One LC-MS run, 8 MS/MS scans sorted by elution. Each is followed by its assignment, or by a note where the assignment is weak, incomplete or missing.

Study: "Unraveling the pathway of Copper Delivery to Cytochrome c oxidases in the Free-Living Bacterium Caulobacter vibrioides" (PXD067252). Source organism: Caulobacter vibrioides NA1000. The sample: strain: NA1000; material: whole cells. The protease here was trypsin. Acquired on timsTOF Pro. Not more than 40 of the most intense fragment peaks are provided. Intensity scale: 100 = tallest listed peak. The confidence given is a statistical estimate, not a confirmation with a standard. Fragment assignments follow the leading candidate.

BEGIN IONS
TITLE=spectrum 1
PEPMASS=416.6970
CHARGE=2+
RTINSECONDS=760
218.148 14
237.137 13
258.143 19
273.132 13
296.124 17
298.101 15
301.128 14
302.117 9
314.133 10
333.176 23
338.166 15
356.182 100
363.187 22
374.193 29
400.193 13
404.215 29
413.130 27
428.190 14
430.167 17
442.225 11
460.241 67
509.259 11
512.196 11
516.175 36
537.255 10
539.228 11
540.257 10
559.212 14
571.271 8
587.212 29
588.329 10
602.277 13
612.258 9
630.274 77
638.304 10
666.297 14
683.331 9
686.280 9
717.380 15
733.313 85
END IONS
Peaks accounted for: y2+ 218.148 | y3+ 333.176 | y4+ 404.215 | y6+ 602.277 | y7+ 733.313 | b7+ 686.280
Rank 1: VMS[Dehydrated]EADAK (confidence 50%) or VMSE[Dehydrated]ADAK (confidence 35%)
Localization is not certain.

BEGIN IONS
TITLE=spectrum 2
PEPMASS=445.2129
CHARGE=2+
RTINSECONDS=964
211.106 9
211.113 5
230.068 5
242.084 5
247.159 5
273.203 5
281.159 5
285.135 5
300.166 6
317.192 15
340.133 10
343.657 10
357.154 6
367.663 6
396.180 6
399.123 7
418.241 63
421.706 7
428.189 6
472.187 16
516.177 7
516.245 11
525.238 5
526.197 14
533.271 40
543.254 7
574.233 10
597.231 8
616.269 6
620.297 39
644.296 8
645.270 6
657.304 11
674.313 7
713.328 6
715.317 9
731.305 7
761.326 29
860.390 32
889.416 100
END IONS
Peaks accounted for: no assignments
Rank 1: unassigned

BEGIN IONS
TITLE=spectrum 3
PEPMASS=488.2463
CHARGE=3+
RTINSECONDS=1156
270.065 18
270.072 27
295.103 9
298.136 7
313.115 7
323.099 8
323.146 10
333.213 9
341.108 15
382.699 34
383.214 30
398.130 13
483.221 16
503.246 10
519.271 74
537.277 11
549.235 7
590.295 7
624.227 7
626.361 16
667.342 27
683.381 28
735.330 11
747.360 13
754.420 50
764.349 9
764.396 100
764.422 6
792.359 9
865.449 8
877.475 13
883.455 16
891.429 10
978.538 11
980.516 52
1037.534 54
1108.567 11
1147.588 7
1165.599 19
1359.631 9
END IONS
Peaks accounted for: y3+ 333.213 | y6+ 626.361 | y7+ 683.381 | y8+ 754.420 | y9+ 883.455 | y10+ 980.516 | y11+ 1037.534 | y11++ 519.271 | y12+ 1108.567 | y13+ 1165.599 | b3+ 298.136 | b6+ 483.221 | y9-H2O+ 865.449 | y13-H2O+ 1147.588 | int SN[Ammonia-loss]GA 313.115 | int AGHG 323.146
Rank 1: LSN[Ammonia-loss]GAGPEAGHGVSVK (confidence 70%)

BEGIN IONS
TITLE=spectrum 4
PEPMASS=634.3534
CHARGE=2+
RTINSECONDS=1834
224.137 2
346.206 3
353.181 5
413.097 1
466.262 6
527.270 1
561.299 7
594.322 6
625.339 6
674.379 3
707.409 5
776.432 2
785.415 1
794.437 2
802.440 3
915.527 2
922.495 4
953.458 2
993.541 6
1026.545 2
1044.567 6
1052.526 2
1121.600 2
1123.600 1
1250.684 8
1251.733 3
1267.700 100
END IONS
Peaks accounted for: y3+ 346.206 | y5+ 561.299 | y6+ 674.379 | y7+ 802.440 | y8+ 915.527 | y9+ 1026.545 | b3+ 353.181 | b4+ 466.262 | b5+ 594.322 | b6+ 707.409 | b7+ 794.437 | b8+ 922.495 | b9+ 993.541 | b10+ 1121.600 | y7-NH3+ 785.415 | b2-H2O+ 224.137 | b7-H2O+ 776.432 | precursor-H2O++ 625.339 | precursor+ 1267.700
Rank 1: QIE[Dehydrated]LQLSQAQK (confidence 40%)

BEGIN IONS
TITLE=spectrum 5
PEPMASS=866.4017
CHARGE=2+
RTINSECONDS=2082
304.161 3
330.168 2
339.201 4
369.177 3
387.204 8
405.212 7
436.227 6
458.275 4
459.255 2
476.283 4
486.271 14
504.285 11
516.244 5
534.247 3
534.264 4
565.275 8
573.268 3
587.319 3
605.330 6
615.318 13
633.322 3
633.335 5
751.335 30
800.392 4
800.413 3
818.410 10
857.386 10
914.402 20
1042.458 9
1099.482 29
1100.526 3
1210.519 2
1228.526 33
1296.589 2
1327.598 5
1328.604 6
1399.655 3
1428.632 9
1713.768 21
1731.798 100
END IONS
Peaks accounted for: y3+ 436.227 | y4+ 565.275 | y6+ 751.335 | y7+ 914.402 | y8+ 1042.458 | y9+ 1099.482 | y10+ 1228.526 | y11+ 1327.598 | y12+ 1428.632 | b3+ 304.161 | b4+ 405.212 | b5+ 504.285 | b6+ 633.322 | b8+ 818.410 | b12+ 1296.589 | y10-H2O+ 1210.519 | b4-H2O+ 387.204 | b5-H2O+ 486.271 | b6-H2O+ 615.318 | b8-H2O+ 800.392 | a6+ 605.330 | precursor-H2O++ 857.386 | precursor+ 1731.798 | int TVE 330.168 | y11+ M+1 1328.604
Rank 1: FGVTVEGQYGEENFR (confidence 99%)
Calculated mass: 1730.7900 Da
Precursor error: -0.7 ppm
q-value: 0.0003

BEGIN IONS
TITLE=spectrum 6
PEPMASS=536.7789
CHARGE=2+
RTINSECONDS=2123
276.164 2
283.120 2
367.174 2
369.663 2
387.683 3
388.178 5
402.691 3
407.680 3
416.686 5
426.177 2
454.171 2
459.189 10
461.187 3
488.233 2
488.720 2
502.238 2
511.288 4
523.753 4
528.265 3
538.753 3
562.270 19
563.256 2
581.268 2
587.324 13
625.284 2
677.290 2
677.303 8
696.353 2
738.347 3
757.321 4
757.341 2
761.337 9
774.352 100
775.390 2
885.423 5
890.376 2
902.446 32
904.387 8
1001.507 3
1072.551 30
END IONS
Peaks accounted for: y4+ 562.270 | y5+ 677.303 | y6+ 774.352 | y6++ 387.683 | y7+ 902.446 | y8+ 1001.507 | b5+ 511.288 | y6-NH3+ 757.321 | y7-NH3+ 885.423 | precursor-NH3++ 528.265 | precursor+ 1072.551
Rank 1: AVKPDWSNR (confidence 99%)
Calculated mass: 1071.5461 Da
Precursor error: -2.7 ppm
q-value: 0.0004

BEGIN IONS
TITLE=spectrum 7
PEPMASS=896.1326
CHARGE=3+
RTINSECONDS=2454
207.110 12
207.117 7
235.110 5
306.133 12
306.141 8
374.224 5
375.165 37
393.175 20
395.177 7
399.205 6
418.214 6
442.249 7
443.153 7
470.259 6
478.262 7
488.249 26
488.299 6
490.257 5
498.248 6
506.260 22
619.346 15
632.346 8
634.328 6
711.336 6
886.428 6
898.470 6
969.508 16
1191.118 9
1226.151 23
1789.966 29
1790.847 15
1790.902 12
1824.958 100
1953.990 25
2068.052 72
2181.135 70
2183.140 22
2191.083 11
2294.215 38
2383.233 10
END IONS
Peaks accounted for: y18+ 1824.958 | y19+ 1953.990 | y20+ 2068.052 | y21+ 2181.135 | y22+ 2294.215 | y23++ 1191.118 | b2+ 235.110 | b3+ 306.141 | b4+ 393.175 | b5+ 506.260 | b6+ 619.346 | b4-H2O+ 375.165 | b5-H2O+ 488.249 | a2+ 207.110 | a5+ 478.262 | int IINE 470.259
Rank 1: SFASIINEPQ[Deamidated]GAIMSVGAGEQRPVVK (confidence 40%) or SFASIINEPQGAIMSVGAGEQ[Deamidated]RPVVK (confidence 35%)
Localization is not certain.

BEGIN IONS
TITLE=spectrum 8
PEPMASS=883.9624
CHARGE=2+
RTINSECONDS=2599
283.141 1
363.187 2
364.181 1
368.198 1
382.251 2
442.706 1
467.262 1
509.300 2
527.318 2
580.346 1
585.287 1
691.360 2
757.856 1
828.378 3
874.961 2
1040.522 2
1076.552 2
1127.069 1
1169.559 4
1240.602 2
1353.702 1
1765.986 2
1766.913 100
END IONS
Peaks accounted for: y3+ 363.187 | y6+ 691.360 | y7+ 828.378 | y9+ 1040.522 | y10+ 1169.559 | y10++ 585.287 | y11+ 1240.602 | y12+ 1353.702 | b5+ 527.318 | b10+ 1076.552 | b5-H2O+ 509.300 | b6-H2O+ 580.346 | precursor-H2O++ 874.961 | precursor+ 1766.913
Rank 1: LAQTLAEVIDQSISEK with a sodium ion in place of a proton (+21.982 Da); the site is not settled (confidence 40%)